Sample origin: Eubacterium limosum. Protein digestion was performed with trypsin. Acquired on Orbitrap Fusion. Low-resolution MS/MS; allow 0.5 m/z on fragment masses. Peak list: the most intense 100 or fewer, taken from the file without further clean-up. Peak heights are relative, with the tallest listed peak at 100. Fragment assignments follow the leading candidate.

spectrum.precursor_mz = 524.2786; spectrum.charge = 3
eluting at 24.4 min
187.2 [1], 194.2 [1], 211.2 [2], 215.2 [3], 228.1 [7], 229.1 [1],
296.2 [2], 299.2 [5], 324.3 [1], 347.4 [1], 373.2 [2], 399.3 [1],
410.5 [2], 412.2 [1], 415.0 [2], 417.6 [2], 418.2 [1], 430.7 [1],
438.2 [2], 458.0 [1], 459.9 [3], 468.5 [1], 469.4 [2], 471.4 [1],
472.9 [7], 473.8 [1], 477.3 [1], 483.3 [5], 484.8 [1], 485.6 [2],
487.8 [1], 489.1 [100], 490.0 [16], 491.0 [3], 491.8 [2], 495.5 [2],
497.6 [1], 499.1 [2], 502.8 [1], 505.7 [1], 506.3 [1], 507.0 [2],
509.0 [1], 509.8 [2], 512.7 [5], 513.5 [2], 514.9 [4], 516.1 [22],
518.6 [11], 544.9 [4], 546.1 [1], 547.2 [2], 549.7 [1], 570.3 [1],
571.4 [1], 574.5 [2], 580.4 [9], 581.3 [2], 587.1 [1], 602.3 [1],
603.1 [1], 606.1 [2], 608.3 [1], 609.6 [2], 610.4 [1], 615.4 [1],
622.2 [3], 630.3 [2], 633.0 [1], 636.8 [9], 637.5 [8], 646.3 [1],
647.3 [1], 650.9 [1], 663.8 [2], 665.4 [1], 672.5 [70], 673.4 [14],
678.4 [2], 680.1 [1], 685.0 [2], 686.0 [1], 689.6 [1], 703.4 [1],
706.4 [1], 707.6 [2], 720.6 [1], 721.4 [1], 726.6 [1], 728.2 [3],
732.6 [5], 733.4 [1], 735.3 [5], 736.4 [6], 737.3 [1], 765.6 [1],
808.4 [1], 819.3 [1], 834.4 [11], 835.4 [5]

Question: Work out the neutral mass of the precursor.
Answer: 1569.814 Da. Working: subtract the proton mass 1.00728 from the m/z, then multiply by 3.

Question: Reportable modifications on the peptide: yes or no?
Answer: No, there is none to report.

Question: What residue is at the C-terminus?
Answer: Arginine, symbol R.

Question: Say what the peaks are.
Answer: y5 (630.3), y8++ +EDD (495.5), y9++ +V (544.9), y10++ +A (580.4), y11++ +I (636.8), y12++ +A (672.5), y13++ +Q (736.4), b3 +VQA (299.2), b5 +IA (483.3), b2-NH3 (211.2), precursor-H2O+++ (518.6)

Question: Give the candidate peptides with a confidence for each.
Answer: VQAIAVEDDRVEAR
Posterior probability: 99%

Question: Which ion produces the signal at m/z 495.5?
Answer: The signal at m/z 495.5 corresponds to y8++, namely the last 8 residues (EDDRVEAR), charge 2+.

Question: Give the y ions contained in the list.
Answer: y5, y8, y9, y10, y11, y12 and y13.

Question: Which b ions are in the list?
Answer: b3 and b5.

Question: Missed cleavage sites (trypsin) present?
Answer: It contains 1, located after R10.